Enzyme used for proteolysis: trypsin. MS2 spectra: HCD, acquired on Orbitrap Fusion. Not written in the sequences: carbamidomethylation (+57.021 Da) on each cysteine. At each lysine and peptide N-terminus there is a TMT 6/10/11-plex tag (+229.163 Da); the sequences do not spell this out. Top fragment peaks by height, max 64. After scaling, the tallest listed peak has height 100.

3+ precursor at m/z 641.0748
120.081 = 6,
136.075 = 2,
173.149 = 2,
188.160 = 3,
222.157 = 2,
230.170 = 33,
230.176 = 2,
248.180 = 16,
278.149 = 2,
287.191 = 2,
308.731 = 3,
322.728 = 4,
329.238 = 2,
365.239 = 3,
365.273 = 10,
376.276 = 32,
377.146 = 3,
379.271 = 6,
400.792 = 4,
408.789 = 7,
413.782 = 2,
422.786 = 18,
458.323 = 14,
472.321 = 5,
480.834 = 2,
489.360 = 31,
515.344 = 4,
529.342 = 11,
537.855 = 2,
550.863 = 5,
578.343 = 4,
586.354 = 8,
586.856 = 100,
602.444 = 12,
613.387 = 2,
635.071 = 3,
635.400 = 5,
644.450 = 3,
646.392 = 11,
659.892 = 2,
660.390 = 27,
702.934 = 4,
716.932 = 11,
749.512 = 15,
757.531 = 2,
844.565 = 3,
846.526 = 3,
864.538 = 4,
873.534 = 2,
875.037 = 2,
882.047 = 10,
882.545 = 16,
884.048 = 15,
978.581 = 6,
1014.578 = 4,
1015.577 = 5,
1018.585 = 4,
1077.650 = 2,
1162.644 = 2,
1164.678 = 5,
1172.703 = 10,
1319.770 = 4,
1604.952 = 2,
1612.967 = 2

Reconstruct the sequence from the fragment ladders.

The precursor m/z of 641.0748 at charge 3+ translates to a neutral mass of 1920.203 Da.

y ladder, read from the C-terminal end, beginning with water plus a proton (19.018):
y1 376.276: +357.258 = K(+229.16)
y2 489.360: +113.084 = L/I
y3 602.444: +113.084 = L/I
y4 749.512: +147.068 = F
y5 864.538: +115.026 = D
y6 978.581: +114.043 = N
y7 1077.650: +99.069 = V
y8 1164.678: +87.028 = S
Mass difference, last y ion to MH+: 756.53 = a gap, not read here

From a start of one proton (1.007), the b ions read from the N-terminal end:
b1 287.191: +286.184 = G with the terminal +229.16
b2 644.450: +357.259 = K(+229.16)
b3 757.531: +113.081 = L/I
b4 844.565: +87.034 = S
b? 1172.703: +328.138 = a gap, not read here
b? 1319.770: +147.067 = F
MH+ - H2O - last b ion: 583.43 = a gap, not read here

The sequence assigned to this spectrum is GKISVNDFIIK, and its computed mass is 1920.202 Da. The ladders do not distinguish L from I.

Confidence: 99%
Matched peaks: {"F immonium": 120.081, "whole tag": 230.170, "b1": 287.191, "b2++": 322.728, "y1": 376.276, "internal-NDF": 377.146, "b3++": 379.271, "b4-H2O++": 413.782, "b4++": 422.786, "b5++": 472.321, "y2": 489.360, "b6++": 529.342, "b7-NH3++": 578.343, "b7++": 586.856, "y3": 602.444, "p-H2O+++": 635.071, "p-NH3+++": 635.400, "b2": 644.450, "b8++": 660.390, "b9++": 716.932, "y4": 749.512, "b3": 757.531, "b4": 844.565, "y5-H2O": 846.526, "y5": 864.538, "y6": 978.581, "y7": 1077.650, "y8": 1164.678, "b7": 1172.703, "b8": 1319.770}